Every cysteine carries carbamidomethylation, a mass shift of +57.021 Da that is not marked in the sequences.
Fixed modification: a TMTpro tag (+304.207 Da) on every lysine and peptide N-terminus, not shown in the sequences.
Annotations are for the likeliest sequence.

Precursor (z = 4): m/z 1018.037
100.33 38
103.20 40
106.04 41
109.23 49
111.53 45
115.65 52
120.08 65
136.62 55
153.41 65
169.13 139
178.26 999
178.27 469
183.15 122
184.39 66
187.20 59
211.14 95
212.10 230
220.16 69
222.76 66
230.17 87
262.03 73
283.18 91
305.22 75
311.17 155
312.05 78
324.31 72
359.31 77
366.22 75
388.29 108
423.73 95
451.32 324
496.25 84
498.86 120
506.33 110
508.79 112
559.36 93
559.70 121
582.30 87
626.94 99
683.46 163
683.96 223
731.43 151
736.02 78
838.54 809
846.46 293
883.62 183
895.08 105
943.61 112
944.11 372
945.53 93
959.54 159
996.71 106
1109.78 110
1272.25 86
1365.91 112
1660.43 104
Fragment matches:
* 451.32 = y1 +K
* 883.62 = y2 +K
* 996.71 = y3 +L
* 498.86 = y3^2
* 1109.78 = y4 +I
* 1365.91 = y7 +NAA
* 683.46 = y7^2
* 838.54 = y10^2 +PNV
* 559.36 = y10^3
* 895.08 = y11^2 +L
* 943.61 = y12^2 +P
* 731.43 = b4-CH4SO
* 846.46 = b5-CH4SO
* 959.54 = b6-CH4SO
* 311.17 = int PNV
* 496.25 = int PNVNA
* 305.22 = intact tag
* 559.70 = y10^3 M+1
* 683.96 = y7^2 M+1
Best match: TM[+15.9949]LEDLGM[+15.9949]DNEGDDDPVPLPNVNAAILKK (90%)
Modified residues: oxidation on M2 and oxidation on M8
Formula: C157[13C]21H293N37[15N]6O59S2
Calculated mass: 4068.1217 Da
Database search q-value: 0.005
Source protein: S-phase kinase-associated protein 1 (Skp1, Q3TL58)
Location: 29-57
Species: Mus musculus
Observed mass: 4068.119 Da

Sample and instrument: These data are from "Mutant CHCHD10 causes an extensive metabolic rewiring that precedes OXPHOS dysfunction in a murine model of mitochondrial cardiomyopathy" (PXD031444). Species: Mus musculus. Recorded for this sample: material: heart. The sample was digested using trypsin. The peptide ions were fragmented by HCD; the mass spectrometer was Orbitrap Fusion Lumos.